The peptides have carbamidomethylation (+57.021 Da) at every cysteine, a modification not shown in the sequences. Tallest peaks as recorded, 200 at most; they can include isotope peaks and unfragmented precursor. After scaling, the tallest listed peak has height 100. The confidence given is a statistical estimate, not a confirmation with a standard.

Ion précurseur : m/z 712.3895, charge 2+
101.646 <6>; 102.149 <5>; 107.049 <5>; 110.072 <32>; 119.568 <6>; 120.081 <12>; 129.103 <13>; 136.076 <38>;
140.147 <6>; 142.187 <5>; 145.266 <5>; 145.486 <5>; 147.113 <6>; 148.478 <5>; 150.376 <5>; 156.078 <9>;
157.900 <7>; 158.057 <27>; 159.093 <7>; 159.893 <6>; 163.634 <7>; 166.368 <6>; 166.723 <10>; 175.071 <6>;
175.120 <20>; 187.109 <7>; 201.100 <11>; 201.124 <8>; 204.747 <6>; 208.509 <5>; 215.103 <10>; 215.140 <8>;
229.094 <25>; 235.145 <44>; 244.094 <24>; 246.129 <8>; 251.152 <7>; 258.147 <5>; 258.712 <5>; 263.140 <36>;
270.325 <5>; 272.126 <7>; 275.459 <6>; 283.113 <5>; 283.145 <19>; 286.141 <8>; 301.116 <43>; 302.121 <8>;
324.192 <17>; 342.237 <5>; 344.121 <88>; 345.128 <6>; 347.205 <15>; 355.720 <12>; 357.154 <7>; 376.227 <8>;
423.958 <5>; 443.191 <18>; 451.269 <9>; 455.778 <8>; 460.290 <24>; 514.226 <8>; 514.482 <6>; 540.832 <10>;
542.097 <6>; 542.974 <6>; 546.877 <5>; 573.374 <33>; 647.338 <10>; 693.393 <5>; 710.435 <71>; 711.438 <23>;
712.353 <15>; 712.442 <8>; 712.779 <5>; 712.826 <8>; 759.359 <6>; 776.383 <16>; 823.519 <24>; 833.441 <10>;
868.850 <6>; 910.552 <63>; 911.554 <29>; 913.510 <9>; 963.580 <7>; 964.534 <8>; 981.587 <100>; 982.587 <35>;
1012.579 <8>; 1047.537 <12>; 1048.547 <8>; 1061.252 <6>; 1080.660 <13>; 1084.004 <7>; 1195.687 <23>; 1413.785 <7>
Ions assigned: 175.120 y1, 347.205 y3, 460.290 y4, 573.374 y5, 710.435 y6, 823.519 y7, 910.552 y8, 455.778 y8(2+), 981.587 y9, 1080.660 y10, 540.832 y10(2+), 1195.687 y11, 158.057 b2, 229.094 b3, 344.121 b4, 443.191 b5, 514.226 b6, 963.580 y9-H2O, 201.100 a3, 187.109 DV-CO internal, 201.124 SI internal, 215.103 DV internal, 215.140 LT internal, 244.094 GAD internal, 251.152 IH internal, 258.147 VAS internal, 286.141 ADV internal, 451.269 SIHL internal, 110.072 imm(H), 345.128 b4 M+1, 711.438 y6 M+1, 712.442 y6 M+2, 911.554 y8 M+1, 982.587 y9 M+1
ID: (+43.01)-GGADVASIHLLTAR
Estimated probability: 99%
Mods: carbamylation on the N-terminus | Matched intensity: 57% | Cleavages seen: 11 of 13 | Source protein: Thyroglobulin (TG, P01266) | Residues: 2387-2400 | Observed mass: 1422.764 Da | Order not shown by the fragments: G1-G2, T12-A13

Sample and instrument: Species: Homo sapiens. Experimental condition: clinical group: histologically normal; time: adult; material: heart; extract: basic reversed-phase peptide fractionation; method: basic reversed-phase fractionation, LTQ Orbitrap Velos; fraction: 23. The protease here was trypsin. Tandem mass spectra were obtained by HCD.